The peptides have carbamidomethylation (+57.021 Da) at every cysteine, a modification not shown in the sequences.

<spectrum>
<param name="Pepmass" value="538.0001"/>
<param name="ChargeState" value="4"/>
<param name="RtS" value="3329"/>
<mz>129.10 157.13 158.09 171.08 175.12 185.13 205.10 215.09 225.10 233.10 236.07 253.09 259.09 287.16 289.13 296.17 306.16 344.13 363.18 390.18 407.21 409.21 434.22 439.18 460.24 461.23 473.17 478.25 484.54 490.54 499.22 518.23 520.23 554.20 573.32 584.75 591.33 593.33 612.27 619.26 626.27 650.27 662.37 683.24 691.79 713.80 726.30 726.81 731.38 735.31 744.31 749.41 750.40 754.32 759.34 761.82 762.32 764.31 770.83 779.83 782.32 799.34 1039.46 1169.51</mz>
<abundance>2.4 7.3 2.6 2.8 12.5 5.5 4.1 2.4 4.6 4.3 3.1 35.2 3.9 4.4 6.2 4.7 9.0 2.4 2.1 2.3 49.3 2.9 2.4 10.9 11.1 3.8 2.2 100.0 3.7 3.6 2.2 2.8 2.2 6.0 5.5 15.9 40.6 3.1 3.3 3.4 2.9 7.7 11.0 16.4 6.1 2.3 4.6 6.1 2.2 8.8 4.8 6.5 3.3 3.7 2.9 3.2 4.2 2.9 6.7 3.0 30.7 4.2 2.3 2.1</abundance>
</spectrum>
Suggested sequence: DHWDEVKEEMTSALATMR (confidence 99%)
Mods: none | Molecular formula: C90H141N25O32S2 | Protein's organism: Homo sapiens | Order not fixed by the main ion series: D1-H2, K7-E8, T11-S12
Explained peaks:
478.25	y4
407.21	y3
591.33	y5
253.09	b2
782.32	b6
683.24	b5
584.75	b9^2
175.12	y1
460.24	y4-18
662.37	y6
439.18	b3
306.16	y2
735.31	b12-18^2
650.27	b10^2
157.13	internal-AL-28
770.83	b13-18^2
289.13	y2-17
691.79	b11-18^2
554.20	b4
185.13	internal-AL
573.32	y5-18
744.31	b12^2
296.17	y5^2
225.10	a2
287.16	y5-18^2
233.10	internal-MT
205.10	internal-MT-28
259.09	internal-EE
754.32	a6
779.83	b13^2
764.31	b6-18
518.23	internal-KEEM
158.09	y1-17
215.09	internal-MT-18
1039.46	b8
390.18	y3-17
520.23	b8^2

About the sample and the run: This sample is of Homo sapiens origin. The protease used was trypsin. For these spectra the fragmentation method was HCD.